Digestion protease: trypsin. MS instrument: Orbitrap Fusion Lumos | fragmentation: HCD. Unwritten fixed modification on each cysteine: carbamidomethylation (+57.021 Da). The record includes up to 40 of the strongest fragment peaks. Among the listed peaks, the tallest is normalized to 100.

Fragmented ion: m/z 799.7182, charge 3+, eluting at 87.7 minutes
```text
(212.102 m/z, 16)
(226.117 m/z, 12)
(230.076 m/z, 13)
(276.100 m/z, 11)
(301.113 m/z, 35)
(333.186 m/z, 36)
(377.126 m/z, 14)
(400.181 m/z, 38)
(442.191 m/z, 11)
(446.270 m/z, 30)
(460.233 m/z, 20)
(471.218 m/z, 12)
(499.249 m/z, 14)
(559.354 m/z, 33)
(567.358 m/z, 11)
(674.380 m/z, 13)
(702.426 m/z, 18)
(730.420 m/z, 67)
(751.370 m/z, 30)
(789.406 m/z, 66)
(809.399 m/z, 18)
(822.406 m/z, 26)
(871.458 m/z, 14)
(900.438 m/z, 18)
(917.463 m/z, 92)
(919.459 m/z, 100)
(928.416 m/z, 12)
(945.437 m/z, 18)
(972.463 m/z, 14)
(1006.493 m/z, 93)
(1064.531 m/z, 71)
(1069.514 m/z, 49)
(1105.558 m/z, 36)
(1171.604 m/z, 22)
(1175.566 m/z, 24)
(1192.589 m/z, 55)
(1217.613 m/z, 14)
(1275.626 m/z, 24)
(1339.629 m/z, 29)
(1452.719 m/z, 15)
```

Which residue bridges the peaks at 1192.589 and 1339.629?
The observed gap, 147.040, agrees with the residue mass of methionine (M) with oxidation, 147.035.

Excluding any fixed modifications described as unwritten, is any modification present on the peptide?
Yes, the peptide is modified: oxidation on M12 and formylation on S16.

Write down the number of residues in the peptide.
Residue count: 22.

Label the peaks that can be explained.
230.076 [internal DGG]; 276.100 [internal M(ox)Q]; 301.113 [internal DGGA]; 333.186 [y3]; 400.181 [b5]; 446.270 [y4]; 499.249 [b6]; 559.354 [y5]; 674.380 [y6]; 789.406 [y7]; 900.438 [y8-NH3]; 917.463 [y8]; 928.416 [b10-NH3]; 945.437 [b10]; 1064.531 [y9]; 1175.566 [y10-NH3]; 1192.589 [y10]; 1275.626 [y11-CH4SO]; 1339.629 [y11]; 1452.719 [y12]

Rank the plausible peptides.
VDGGAVANNFLM(ox)QFQS(fo)DILGTR (confidence 90%)

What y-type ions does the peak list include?
y3, y4, y5, y6, y7, y8, y9, y10, y11 and y12.

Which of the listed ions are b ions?
b5, b6 and b10.